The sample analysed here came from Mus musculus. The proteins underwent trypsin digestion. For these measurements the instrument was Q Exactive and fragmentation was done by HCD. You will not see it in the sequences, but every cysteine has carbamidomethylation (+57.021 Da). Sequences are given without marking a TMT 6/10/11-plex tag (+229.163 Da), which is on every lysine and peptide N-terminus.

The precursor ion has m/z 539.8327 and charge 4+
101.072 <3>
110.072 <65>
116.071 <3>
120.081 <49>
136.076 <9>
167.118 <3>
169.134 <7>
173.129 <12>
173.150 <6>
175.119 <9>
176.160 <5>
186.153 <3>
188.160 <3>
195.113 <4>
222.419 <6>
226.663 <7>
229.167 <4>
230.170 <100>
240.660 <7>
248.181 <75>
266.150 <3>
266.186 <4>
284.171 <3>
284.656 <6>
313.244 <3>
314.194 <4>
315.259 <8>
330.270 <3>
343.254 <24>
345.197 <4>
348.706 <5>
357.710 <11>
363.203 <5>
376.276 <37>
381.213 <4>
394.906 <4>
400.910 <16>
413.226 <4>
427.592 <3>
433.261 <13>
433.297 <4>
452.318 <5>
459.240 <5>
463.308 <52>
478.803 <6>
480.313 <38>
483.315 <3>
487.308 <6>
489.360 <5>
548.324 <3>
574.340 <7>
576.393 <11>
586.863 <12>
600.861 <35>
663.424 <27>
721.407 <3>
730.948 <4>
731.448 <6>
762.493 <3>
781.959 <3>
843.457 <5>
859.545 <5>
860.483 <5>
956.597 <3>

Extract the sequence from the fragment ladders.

In neutral form, the 4+ precursor at m/z 539.8327 has a mass of 2155.302 Da.

y ions in order from the C-terminus, measured from water plus a proton (19.018):
y1 376.276: +357.258 = K(+229.16)
y2 463.308: +87.032 = S
y3 576.393: +113.085 = L/I
y4 663.424: +87.031 = S
y5 762.493: +99.069 = V
y6 859.545: +97.052 = P
y7 956.597: +97.052 = P
Delta mass, final y ion to intact peptide (MH+): 1199.71 = a gap of unknown composition

With a proton (1.007) as the starting point, the b ladder from the N-terminus reads:
b1 343.254: +342.247 = L/I with the terminal +229.16
b2 480.313: +137.059 = H
b 843.457: +363.144 = a gap of unknown composition

From b 843.457, y 956.597 and the neutral mass: 357.26 = K(+229.16)

What the steps support is LH(363.144 Da)KPPVSLSK; they leave the rest open. L = Leu or Ile.

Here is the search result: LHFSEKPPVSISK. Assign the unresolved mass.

363.144 Da is FSE, whose residues add up to 363.143.
Whole peptide: calculated 2155.297 Da, measured 2155.302.

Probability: 99%
Labelled peaks: 376.276 = y1, 463.308 = y2, 576.393 = y3, 663.424 = y4, 762.493 = y5, 859.545 = y6, 956.597 = y7, 478.803 = y7++, 343.254 = b1, 480.313 = b2, 240.660 = b2++, 314.194 = b3++, 357.710 = b4++, 843.457 = b5, 600.861 = b6++, 400.910 = b6+++, 433.261 = b7+++, 348.706 = b4-H2O++, 413.226 = b5-H2O++, 781.959 = b10-H2O++, 315.259 = a1, 452.318 = a2, 167.118 = int. PP-CO, 195.113 = int. PP, 381.213 = int. PPVS, 487.308 = int. EK, 574.340 = int. SEK, 721.407 = int. FSEK, 110.072 = imm(H), 120.081 = imm(F), 230.170 = intact tag